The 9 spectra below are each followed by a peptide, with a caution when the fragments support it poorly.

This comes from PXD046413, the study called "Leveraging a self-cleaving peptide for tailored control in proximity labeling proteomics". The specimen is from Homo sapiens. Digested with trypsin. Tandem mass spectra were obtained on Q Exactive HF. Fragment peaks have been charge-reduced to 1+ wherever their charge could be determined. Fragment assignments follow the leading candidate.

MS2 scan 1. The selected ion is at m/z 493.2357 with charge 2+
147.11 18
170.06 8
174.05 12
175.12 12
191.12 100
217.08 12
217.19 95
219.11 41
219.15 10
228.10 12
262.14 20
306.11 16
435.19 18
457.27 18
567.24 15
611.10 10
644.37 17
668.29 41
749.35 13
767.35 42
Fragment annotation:
ion	m/z
y1 +K	147.11
y2 +D	262.14
y4 +DW[Trp->Kynurenin]	567.24
y5 +T	668.29
y6 +V	767.35
b2 +AF	219.11
y3-NH3	435.19
y6-H2O	749.35
a2	191.12
internal TD	217.08
internal DW[Trp->Kynurenin]	306.11
Best match: AFVTDW[Trp->Kynurenin]DK, 90%

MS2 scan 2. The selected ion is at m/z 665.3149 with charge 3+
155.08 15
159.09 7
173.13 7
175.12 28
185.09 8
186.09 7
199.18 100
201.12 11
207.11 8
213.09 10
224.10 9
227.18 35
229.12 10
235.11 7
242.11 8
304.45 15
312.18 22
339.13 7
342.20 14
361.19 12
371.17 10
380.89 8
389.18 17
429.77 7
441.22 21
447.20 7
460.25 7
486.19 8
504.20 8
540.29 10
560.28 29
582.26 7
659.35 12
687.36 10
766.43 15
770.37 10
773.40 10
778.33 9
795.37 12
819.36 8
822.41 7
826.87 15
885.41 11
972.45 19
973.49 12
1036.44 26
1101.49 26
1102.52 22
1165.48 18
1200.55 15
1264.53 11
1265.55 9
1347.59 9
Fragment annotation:
ion	m/z
y1 +R	175.12
y2 +H	312.18
y3 +E	441.22
y4 +V	540.29
y5 +F	687.36
y8 +SDM[Oxidation]	1036.44
y9 +E	1165.48
y13++	778.33
y14++ +P	826.87
b2 +LL	227.18
b3 +D	342.20
y8-CH4SO	972.45
y9-CH4SO	1101.49
y10-CH4SO	1200.55
a2	199.18
internal PG	155.08
internal DP-CO	185.09
internal SF-CO	207.11
internal DP	213.09
internal PGS-H2O	224.10
internal SF	235.11
internal PGS	242.11
internal PGSF	389.18
Best match: LLDPGSFVESDM[Oxidation]FVEHR, 99%

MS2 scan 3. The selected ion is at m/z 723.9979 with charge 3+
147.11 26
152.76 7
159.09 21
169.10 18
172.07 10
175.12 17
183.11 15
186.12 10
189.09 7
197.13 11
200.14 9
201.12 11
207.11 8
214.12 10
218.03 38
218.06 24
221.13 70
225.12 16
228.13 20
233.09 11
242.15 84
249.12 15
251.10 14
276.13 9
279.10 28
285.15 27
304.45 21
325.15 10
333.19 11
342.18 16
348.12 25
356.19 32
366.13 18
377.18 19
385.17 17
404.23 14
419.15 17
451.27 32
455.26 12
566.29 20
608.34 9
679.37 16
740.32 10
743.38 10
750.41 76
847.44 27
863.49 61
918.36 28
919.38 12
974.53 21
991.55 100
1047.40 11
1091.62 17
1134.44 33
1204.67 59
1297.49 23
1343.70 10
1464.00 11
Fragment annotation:
ion	m/z
y1 +K	147.11
y7	918.36
y8 +E	1047.40
y9 +S	1134.44
y10 +Y	1297.49
b2 +TF	249.12
b3 +Q	377.18
b7-NH3	743.38
a2	221.13
Best match: TFQVLGNLYSEGDC[+119.0041]TYLK, 35%

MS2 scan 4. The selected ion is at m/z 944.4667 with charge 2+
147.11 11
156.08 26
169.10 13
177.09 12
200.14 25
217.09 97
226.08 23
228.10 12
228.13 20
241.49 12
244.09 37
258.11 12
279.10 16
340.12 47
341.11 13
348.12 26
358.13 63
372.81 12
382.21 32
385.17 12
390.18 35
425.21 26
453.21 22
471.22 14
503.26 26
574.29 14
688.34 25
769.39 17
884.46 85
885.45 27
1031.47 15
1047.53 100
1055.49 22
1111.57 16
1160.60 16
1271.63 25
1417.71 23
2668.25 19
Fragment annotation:
ion	m/z
y1 +H	156.08
y3 +SF	390.18
y4 +I	503.26
y5 +A	574.29
y6 +N	688.34
y8 +PV	884.46
y9 +Y	1047.53
y10 +I	1160.60
y12 +EQ	1417.71
b2 +EN	244.09
b3 +N	358.13
b4 +I	471.22
y11-NH3	1271.63
b2-H2O	226.08
b3-H2O	340.12
b3-NH3	341.11
b4-H2O	453.21
internal NI-CO	200.14
internal NI	228.13
internal EQ	258.11
internal PVNA	382.21
Best match: ENNIEQIYPVNAISFH, 99%

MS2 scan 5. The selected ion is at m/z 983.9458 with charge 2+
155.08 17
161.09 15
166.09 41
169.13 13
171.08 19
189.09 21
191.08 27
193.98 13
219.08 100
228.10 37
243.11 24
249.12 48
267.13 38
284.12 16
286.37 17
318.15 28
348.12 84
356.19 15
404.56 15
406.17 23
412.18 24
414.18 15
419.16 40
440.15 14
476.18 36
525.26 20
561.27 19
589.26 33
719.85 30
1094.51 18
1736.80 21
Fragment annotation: none made
Best match: unidentified

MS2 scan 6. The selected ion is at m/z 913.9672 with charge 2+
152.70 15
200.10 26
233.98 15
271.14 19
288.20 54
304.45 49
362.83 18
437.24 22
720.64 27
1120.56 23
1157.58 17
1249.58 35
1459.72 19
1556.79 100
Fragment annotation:
ion	m/z
y2 +IR	288.20
y9	1120.56
y10 +E	1249.58
y12 +PI	1459.72
y13 +P	1556.79
b2 +QA	200.10
b3 +A	271.14
Best match: QAAPPIELDAVW[Trp->Kynurenin]EDIR, 35%

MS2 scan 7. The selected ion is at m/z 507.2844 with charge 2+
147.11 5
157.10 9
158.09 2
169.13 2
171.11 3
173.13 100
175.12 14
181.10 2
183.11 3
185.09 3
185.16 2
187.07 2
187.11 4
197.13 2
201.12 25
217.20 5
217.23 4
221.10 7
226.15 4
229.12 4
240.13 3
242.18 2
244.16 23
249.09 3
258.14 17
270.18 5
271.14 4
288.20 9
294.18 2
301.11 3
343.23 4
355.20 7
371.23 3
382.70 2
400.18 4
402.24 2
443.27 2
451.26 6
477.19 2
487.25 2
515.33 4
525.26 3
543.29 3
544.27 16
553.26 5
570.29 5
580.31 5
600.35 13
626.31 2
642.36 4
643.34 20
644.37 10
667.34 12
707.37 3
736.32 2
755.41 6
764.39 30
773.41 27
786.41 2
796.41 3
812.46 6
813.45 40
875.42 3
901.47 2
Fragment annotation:
ion	m/z
y1 +K	147.11
y2 +P	244.16
y4 +N[Deamidated]Q	487.25
y5 +G	544.27
y6 +V	643.34
y8 +GI	813.45
b2 +TV	201.12
b3 +G	258.14
b4 +I	371.23
y2-H2O	226.15
y3-NH3	355.20
y6-NH3	626.31
y8-NH3	796.41
b2-H2O	183.11
b3-H2O	240.13
a2	173.13
a4	343.23
internal VG	157.10
internal GI	171.11
internal GN[Deamidated]Q	301.11
internal VGN[Deamidated]Q	400.18
Best match: TVGIVGN[Deamidated]QPK, 80% or TVGIVGNQ[Deamidated]PK, 20%
The site of the modification is ambiguous.

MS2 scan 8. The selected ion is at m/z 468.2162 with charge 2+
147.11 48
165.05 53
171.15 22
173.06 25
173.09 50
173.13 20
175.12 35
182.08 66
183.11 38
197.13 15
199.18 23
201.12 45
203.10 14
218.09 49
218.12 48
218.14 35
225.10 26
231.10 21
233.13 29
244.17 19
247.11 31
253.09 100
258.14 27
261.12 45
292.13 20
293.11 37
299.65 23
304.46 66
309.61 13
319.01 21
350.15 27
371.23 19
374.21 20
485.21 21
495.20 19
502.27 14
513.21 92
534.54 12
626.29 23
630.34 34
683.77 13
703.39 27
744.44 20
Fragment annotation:
ion	m/z
y1 +Y	182.08
b2 +DH	253.09
b3 +P	350.15
b4 +Y	513.21
b5 +I	626.29
y2-H2O	292.13
y2-NH3	293.11
b4-H2O	495.20
a2	225.10
a4	485.21
internal PYI	374.21
internal PYIQ	502.27
Best match: DHPYIQY, 98%

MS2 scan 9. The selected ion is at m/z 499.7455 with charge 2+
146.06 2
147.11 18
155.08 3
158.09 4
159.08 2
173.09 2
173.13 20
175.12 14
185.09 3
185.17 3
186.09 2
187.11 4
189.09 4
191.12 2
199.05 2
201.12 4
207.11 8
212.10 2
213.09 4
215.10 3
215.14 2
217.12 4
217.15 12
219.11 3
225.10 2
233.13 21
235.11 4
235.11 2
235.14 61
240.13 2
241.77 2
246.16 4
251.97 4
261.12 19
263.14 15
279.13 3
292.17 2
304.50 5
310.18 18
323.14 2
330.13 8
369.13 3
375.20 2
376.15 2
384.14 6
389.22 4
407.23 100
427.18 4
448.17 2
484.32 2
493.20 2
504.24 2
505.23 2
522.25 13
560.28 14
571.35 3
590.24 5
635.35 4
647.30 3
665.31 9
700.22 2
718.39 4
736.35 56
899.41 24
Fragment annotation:
ion	m/z
y1 +K	147.11
y2 +Y	310.18
y3 +P	407.23
y4 +D	522.25
y5 +E[Methyl]	665.31
y6 +A	736.35
y7 +Y	899.41
b2 +VY	263.14
y2-H2O	292.17
y3-H2O	389.22
y4-H2O	504.24
y4-NH3	505.23
y5-H2O	647.30
a2	235.14
internal DP-CO	185.09
internal AE[Methyl]-CO	187.11
internal YA-CO	207.11
internal DP	213.09
internal AE[Methyl]	215.10
internal PY-CO	233.13
internal YA	235.11
internal PY	261.12
internal AE[Methyl]D	330.13
internal DPY	376.15
internal AE[Methyl]DP	427.18
internal YAE[Methyl]D	493.20
Best match: VYAE[Methyl]DPYK, 90%